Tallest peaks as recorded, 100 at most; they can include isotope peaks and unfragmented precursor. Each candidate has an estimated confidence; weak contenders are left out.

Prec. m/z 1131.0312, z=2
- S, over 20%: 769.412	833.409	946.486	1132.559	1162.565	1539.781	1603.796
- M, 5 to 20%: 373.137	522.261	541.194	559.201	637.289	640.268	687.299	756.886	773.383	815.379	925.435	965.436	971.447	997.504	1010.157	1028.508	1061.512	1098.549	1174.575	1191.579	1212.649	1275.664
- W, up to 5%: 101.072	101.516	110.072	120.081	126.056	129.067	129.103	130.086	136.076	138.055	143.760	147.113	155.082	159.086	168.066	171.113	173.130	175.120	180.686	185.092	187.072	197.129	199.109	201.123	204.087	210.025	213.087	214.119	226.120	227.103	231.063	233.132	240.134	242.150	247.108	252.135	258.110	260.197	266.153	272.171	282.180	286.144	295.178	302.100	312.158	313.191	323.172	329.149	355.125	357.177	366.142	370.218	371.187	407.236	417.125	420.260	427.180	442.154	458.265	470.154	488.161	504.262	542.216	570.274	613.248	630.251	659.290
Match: GEDDAAVAQELTDIPVDDM(+15.99)LK
Conf.: almost certain
Competing matches: none close
Modified residues: oxidation on M19; Theoretical neutral mass: 2260.0417 Da; Mass error: +2.7 ppm; Explained intensity: 52%; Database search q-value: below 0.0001; From protein: Lectin family protein (BN1205_075500, A0A0F7UWS3); Location: 438-458; Organism: Toxoplasma gondii; Observed mass: 2260.048 Da
Identified fragments:
m/z 147.113: y1
m/z 260.197: y2
m/z 407.236: y3
m/z 522.261: y4
m/z 637.289: y5
m/z 833.409: y7
m/z 946.486: y8
m/z 1061.512: y9
m/z 1162.565: y10
m/z 1275.664: y11
m/z 1603.796: y14
m/z 187.072: b2
m/z 302.100: b3
m/z 417.125: b4
m/z 488.161: b5
m/z 559.201: b6
m/z 129.103: y1-H2O
m/z 130.086: y1-NH3
m/z 458.265: y4-CH4SO
m/z 769.412: y7-CH4SO
m/z 470.154: b5-H2O
m/z 541.194: b6-H2O
m/z 640.268: b7-H2O
m/z 171.113: AV internal
m/z 197.129: PV internal
m/z 231.063: DD internal
m/z 242.150: AAV internal
m/z 258.110: QE internal
m/z 312.158: PVD internal
m/z 329.149: AQE internal
m/z 357.177: DAAV internal
m/z 373.137: DDAA internal
m/z 687.299: PVDDM(+15.99)L internal
m/z 101.072: imm(Q)

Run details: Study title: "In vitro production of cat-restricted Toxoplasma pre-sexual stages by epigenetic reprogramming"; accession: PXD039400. Species listed for the study: Homo sapiens and Toxoplasma gondii RH. Sample details: strain: RH AP2XII-1 mAID / AP2XI-2 mAID; material: infected human foreskin fibroblast cells; genotype: AP2XII-1 and AP2XI-2 conditional double knockdown (auxin-inducible degron); treatment: indole-3-acetic acid (AP2 depletion); time: 48 h; medium: DMEM with 10% fetal bovine serum. Digestion of the proteins employed trypsin. MS instrument: Q Exactive HF.